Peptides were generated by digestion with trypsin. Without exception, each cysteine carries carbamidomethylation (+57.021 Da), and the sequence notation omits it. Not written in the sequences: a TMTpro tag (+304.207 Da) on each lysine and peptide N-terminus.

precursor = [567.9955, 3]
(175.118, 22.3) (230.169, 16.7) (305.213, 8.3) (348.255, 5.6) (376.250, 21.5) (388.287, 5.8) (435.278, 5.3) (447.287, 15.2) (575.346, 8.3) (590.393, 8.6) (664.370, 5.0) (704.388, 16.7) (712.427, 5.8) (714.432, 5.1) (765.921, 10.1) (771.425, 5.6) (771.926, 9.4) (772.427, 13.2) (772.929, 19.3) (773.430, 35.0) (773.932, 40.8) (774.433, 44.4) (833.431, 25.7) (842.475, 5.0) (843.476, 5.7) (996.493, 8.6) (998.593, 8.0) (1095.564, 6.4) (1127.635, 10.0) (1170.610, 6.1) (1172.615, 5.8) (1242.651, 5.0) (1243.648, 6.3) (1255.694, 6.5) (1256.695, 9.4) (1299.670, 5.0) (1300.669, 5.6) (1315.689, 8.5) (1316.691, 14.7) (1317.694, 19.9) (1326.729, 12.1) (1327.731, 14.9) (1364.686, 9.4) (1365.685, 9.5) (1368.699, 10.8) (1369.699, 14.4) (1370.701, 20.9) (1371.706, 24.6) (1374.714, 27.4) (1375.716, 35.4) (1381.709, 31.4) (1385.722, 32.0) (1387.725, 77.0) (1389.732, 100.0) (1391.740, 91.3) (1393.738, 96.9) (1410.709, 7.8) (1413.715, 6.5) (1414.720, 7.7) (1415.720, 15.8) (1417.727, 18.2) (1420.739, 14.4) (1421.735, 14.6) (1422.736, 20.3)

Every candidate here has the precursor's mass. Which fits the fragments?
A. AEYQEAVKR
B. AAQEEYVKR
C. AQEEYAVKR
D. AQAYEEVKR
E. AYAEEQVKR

B, sequence AAQEEYVKR.

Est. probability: 0.99
Annotation: 175.118 (y1); 435.278 (y4^2); 998.593 (y5); 1127.635 (y6); 1255.694 (y7); 1326.729 (y8); 376.250 (b1); 447.287 (b2); 575.346 (b3); 704.388 (b4); 833.431 (b5); 996.493 (b6); 1095.564 (b7); 590.393 (y2-NH3); 348.255 (a1); 305.213 (tag ion); 1256.695 (y7 13C); 1327.731 (y8 13C)